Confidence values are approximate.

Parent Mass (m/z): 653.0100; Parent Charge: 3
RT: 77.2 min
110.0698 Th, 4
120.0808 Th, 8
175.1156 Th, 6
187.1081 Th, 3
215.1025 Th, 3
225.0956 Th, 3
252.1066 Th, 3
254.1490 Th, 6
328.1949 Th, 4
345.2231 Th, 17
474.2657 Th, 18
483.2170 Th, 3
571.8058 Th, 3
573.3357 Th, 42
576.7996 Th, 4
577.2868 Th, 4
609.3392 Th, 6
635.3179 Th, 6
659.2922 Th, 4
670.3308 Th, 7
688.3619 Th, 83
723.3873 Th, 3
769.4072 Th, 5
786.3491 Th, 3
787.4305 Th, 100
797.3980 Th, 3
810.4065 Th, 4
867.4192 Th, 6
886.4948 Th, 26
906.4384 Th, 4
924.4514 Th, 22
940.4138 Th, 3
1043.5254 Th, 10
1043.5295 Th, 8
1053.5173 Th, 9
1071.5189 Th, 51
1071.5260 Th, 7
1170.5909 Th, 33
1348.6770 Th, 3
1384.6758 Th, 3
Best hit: GTILSHNSGGFVVDVEGLR
Assignment confidence: 99%
Molecular formula: C85H137N25O28
Precursor error: +0.9 ppm
Intensity explained: 91%
Bond coverage: 12 of 18
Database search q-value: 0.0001
Measured neutral mass: 1956.008 Da
Order not fixed by the main ion series: G1-H6, G17-L18
Interpreted peaks:
110.0698 Th, 4 = Imm-H
120.0808 Th, 8 = Imm-F
175.1156 Th, 6 = y1
187.1081 Th, 3 = int. VD-CO
215.1025 Th, 3 = int. VD
225.0956 Th, 3 = int. SH
252.1066 Th, 3 = int. HN
254.1490 Th, 6 = b3-H2O
328.1949 Th, 4 = y3-NH3
345.2231 Th, 17 = y3
474.2657 Th, 18 = y4
483.2170 Th, 3 = ?
571.8058 Th, 3 = ?
573.3357 Th, 42 = y5
576.7996 Th, 4 = b12-H2O²⁺
577.2868 Th, 4 = b12-NH3²⁺
609.3392 Th, 6 = b6
635.3179 Th, 6 = ?
659.2922 Th, 4 = ?
670.3308 Th, 7 = ?
688.3619 Th, 83 = y6
723.3873 Th, 3 = b7
769.4072 Th, 5 = y7-H2O
786.3491 Th, 3 = ?
787.4305 Th, 100 = y7
797.3980 Th, 3 = ?
810.4065 Th, 4 = b8
867.4192 Th, 6 = b9
886.4948 Th, 26 = y8
906.4384 Th, 4 = b10-H2O
924.4514 Th, 22 = b10
940.4138 Th, 3 = ?
1043.5254 Th, 10 = a11
1043.5295 Th, 8 = ?
1053.5173 Th, 9 = b11-H2O
1071.5189 Th, 51 = b11
1071.5260 Th, 7 = ?
1170.5909 Th, 33 = b12
1348.6770 Th, 3 = y13
1384.6758 Th, 3 = b14

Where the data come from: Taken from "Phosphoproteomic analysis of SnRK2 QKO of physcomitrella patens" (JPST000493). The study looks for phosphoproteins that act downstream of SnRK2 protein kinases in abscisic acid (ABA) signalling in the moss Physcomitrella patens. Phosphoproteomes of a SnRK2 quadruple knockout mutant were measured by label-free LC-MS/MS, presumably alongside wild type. Recorded for this sample: organism: Physcomitrella patens. Protease for the digest: trypsin. For these measurements the instrument was TripleTOF 5600.